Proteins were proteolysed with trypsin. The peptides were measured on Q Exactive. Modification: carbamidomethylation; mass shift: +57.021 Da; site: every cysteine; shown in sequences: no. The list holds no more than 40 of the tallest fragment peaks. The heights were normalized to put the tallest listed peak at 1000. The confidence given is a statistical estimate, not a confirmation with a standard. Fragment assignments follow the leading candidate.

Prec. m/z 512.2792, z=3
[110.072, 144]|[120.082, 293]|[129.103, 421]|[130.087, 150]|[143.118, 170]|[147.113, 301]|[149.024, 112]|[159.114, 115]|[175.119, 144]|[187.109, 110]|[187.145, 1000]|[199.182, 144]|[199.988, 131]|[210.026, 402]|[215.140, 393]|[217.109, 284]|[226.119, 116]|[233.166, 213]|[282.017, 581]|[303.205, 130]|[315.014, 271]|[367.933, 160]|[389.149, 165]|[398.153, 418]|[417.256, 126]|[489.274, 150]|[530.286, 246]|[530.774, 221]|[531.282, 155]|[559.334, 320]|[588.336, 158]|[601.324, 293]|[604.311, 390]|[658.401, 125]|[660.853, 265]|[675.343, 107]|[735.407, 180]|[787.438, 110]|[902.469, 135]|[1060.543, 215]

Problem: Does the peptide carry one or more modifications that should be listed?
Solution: No modification to report.

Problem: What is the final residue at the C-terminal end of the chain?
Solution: Residue: lysine (K).

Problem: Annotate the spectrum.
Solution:
m/z 147.113: y1 +K
m/z 417.256: y3 +NR
m/z 559.334: y5 +AA
m/z 658.401: y6 +V
m/z 787.438: y7 +E
m/z 902.469: y8 +D
m/z 1060.543: y10 +SA
m/z 530.774: y10^2
m/z 604.311: y11^2 +F
m/z 660.853: y12^2 +I
m/z 215.140: b2 +TL
m/z 129.103: y1-H2O
m/z 130.087: y1-NH3
m/z 187.145: a2
m/z 120.082: Imm-F

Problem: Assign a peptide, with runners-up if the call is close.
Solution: TLIFSADEVAANRK, 99%

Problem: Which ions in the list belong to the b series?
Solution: b2.

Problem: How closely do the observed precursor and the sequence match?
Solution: Referenced to the computed m/z of 512.2790, the error is +0.4 ppm.

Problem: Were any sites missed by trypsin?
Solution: Uncut after R13; total 1.